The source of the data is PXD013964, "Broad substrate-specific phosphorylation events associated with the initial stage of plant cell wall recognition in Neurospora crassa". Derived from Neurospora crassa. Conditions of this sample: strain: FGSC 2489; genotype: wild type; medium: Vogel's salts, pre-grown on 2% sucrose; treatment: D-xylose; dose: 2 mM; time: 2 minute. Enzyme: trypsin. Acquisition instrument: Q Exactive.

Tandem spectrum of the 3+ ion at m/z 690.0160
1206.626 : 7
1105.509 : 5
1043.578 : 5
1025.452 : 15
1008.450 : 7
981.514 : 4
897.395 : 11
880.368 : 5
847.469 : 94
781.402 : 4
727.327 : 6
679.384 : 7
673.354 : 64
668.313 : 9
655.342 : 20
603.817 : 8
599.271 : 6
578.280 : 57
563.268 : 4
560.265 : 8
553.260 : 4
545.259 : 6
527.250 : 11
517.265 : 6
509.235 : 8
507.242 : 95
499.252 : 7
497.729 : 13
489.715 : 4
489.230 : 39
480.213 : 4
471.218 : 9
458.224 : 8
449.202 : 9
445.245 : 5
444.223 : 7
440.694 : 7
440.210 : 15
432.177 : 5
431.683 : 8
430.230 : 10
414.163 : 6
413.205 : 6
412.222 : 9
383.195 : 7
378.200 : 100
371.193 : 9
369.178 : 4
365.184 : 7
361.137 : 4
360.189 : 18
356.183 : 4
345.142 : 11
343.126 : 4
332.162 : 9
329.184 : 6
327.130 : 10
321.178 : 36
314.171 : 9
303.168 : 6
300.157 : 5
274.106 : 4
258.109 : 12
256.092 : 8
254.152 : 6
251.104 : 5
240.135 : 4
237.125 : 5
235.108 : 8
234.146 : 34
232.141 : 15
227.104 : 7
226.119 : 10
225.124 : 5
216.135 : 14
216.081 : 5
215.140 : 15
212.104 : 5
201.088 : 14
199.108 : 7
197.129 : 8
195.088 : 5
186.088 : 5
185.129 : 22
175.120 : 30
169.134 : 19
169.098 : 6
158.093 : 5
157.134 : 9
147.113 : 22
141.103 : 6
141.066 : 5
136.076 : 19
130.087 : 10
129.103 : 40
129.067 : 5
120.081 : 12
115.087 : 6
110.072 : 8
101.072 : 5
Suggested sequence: GAPEEKDPSNPVPAYLLDR (0.90)
Mods: none
Calculated mass: 2067.0273 Da
Precursor error: -0.5 ppm
Residues the ladder does not order: G1-A2, E4-D7, P8-N10, P11-V12, P13-A14, Y15-D18
Peaks accounted for:
- 101.07: a2
- 129.07: b2
- 136.08: imm(Y)
- 158.09: y1-NH3
- 175.12: y1
- 226.12: b3
- 679.38: y5
- 727.33: b7
- 847.47: y7
- 1025.45: b10
- 1043.58: y9